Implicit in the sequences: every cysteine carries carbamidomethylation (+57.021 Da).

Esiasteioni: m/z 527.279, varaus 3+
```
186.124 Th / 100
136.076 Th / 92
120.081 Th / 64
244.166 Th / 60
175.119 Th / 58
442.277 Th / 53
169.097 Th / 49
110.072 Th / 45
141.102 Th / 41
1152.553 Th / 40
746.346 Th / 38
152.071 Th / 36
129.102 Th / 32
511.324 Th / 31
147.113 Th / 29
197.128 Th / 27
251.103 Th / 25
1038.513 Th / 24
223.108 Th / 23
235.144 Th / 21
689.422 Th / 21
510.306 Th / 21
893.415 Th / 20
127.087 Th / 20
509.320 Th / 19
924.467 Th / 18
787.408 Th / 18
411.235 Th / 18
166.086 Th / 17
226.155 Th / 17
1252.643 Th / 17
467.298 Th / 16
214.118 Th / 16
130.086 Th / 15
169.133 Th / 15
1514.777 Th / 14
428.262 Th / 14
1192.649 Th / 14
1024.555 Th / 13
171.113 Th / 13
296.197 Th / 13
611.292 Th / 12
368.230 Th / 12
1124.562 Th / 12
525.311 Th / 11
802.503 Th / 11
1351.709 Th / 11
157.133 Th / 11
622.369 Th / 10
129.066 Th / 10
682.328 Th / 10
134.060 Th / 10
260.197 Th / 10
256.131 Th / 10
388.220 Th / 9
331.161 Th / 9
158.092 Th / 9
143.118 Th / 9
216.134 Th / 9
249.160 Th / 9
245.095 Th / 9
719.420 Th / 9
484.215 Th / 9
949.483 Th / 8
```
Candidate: NVSSPAFSAHAPGLPK, probability 90%
Chemical formula: C71H110N20O21
Calculated monoisotopic mass: 1578.8154 Da
Precursor neutral mass: 1578.815 Da
Stretches of unproven order: N1-V2, P5-A6, F7-A9, H10-A11, P12-L14
What each peak is: y1 (147.113); y2 (244.166); y5 (511.324); y7 (719.420); y10 (1024.555); y12 (1192.649); b2 (214.118); y1-18 (129.102); y1-17 (130.086); y2-18 (226.155); a2 (186.124); int SPA (256.131); int PAFSAH (611.292); immonium H (110.072); immonium F (120.081)

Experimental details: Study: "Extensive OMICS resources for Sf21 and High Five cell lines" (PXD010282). Species listed for the study: Spodoptera frugiperda and Trichoplusia ni. The sample: strain: Sf21; material: cells; extract: tryptic peptides, high pH reversed-phase prefractionated; method: MaxQuant Andromeda peak list, HCD FTMS. The peptides come from proteins digested with trypsin. Multiply charged fragments may be listed at their singly charged m/z, since the data were charge-deconvoluted.